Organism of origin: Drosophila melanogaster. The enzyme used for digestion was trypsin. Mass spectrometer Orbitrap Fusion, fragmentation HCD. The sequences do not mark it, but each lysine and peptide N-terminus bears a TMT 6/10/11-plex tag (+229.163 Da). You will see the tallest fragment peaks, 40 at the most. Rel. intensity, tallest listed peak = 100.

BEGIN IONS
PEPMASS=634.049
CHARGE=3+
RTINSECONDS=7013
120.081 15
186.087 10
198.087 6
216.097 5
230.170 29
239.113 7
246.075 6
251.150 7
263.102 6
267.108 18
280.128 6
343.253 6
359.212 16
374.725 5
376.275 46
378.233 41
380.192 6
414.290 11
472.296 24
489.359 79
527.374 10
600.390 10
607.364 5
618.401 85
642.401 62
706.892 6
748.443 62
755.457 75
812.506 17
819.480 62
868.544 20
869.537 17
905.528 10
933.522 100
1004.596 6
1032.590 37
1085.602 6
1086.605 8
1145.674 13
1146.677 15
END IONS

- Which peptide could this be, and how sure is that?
  ELYLANVIHELK
Est. probability: 0.99

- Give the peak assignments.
  int AN = 186.087, cleaved tag = 230.170, int HE-CO = 239.113, int IH = 251.150, int HE = 267.108, b1 = 359.212, y1 = 376.275, y4++ = 378.233, int IHE = 380.192, b2 = 472.296, y2 = 489.359, y3-H2O = 600.390, a3 = 607.364, y3 = 618.401, b4 = 748.443, y4 = 755.457, b5 = 819.480, y5 = 868.544, a6 = 905.528, b6 = 933.522, a7 = 1004.596, b7 = 1032.590, b8 = 1145.674, b8 isotope = 1146.677

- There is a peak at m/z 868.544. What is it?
  The peak at m/z 868.544 belongs to y5, i.e. the last 5 residues (IHELK), charge 1+.

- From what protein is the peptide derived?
  beta-mannosidase (beta-Man, Q9VMY5), residues 505 to 516.

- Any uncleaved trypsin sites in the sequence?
  The peptide contains none.

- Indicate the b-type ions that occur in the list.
  b1, b2, b4, b5, b6, b7 and b8.